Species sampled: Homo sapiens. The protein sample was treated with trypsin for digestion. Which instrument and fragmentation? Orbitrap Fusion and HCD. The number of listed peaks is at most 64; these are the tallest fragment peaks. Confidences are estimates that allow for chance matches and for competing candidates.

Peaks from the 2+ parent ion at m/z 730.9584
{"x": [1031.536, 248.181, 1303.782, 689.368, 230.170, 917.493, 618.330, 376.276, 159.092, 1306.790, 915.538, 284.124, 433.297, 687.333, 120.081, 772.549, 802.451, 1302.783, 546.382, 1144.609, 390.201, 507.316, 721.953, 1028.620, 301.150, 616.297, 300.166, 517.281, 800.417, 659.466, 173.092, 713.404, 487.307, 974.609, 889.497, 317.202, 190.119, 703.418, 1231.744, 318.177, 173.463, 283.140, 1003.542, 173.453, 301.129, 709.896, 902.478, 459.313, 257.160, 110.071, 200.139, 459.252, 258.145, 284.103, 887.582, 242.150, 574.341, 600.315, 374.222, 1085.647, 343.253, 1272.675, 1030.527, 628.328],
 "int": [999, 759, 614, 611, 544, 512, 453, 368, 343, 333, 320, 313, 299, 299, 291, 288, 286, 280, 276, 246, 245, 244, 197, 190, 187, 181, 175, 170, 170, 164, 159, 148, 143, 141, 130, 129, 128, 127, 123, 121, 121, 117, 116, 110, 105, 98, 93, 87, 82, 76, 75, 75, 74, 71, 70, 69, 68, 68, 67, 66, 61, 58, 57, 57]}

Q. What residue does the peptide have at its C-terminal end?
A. Lysine, symbol K.

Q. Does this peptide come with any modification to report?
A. Yes - a TMT 6/10/11-plex tag on the N-terminus and a TMT 6/10/11-plex tag on K10.

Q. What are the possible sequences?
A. [TMT6plex]-SGLSDIILGK[TMT6plex] (high, 99%)

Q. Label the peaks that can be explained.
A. whole tag at 230.170; int(GLS) at 258.145; b1 at 317.202; b2 at 374.222; y1 at 376.276; y2 at 433.297; a3 at 459.313; b3 at 487.307; y3 at 546.382; b4 at 574.341; y4 at 659.466; b5 at 689.368; precursor-H2O^2 at 721.953; y5 at 772.549; b6 at 802.451; y6 at 887.582; b7 at 915.538; y7 at 974.609; b8 at 1028.620; b9 at 1085.647